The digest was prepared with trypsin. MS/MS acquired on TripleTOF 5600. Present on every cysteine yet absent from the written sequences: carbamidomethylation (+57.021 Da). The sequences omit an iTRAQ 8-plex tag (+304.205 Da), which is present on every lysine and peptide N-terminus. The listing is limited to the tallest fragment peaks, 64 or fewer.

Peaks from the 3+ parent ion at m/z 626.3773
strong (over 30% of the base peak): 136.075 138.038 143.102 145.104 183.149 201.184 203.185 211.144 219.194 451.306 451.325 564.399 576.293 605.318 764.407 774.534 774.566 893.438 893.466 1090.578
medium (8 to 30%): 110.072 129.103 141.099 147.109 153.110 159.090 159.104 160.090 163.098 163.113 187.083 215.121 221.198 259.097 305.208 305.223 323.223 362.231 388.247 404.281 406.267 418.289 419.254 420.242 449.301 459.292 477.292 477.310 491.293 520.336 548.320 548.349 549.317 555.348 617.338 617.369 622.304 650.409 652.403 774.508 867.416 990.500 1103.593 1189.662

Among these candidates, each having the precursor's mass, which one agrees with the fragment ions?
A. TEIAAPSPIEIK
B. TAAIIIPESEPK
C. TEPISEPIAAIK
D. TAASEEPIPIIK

Answer: D, TAASEEPIPIIK.

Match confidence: very high
Assigned peaks:
y1: 451.33
y2: 564.40
y4: 774.53
y11³⁺: 491.29
b1: 406.27
b2: 477.29
b5: 764.41
b6: 893.44
b7: 990.50
b8: 1103.59
y7-H2O²⁺: 548.35
b2-H2O: 459.29
a2: 449.30
a3: 520.34
tag ion: 305.21